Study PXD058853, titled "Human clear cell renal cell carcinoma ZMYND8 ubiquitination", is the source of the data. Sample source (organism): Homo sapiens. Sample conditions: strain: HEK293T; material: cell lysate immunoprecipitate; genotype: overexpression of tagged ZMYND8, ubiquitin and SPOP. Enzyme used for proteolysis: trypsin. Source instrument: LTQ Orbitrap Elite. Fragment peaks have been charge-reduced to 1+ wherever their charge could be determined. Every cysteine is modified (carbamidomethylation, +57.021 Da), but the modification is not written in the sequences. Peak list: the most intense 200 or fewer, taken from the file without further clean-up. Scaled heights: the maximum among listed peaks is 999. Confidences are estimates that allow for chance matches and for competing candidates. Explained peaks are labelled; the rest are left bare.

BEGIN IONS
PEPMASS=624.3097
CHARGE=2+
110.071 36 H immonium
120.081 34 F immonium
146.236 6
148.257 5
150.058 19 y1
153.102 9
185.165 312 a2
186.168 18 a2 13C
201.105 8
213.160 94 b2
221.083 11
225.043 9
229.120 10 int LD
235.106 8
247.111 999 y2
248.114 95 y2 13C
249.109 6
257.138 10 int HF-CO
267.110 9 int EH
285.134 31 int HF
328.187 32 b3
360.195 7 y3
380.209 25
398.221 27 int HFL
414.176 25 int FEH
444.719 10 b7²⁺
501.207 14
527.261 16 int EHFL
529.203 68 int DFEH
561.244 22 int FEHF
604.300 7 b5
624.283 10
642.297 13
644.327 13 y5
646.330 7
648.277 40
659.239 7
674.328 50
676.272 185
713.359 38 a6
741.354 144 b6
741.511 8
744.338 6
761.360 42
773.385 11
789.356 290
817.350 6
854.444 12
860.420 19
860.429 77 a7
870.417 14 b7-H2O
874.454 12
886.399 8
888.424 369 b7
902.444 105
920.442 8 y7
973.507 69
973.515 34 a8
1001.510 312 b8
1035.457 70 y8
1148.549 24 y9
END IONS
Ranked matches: {"VLDFEHFLPM": 0.99}
Formula: C60H86N12O15S
Theoretical neutral mass: 1246.6056 Da
Bonds covered: 8 of 9
Measured neutral mass: 1246.605 Da
Cleavage: one end was not made by the enzyme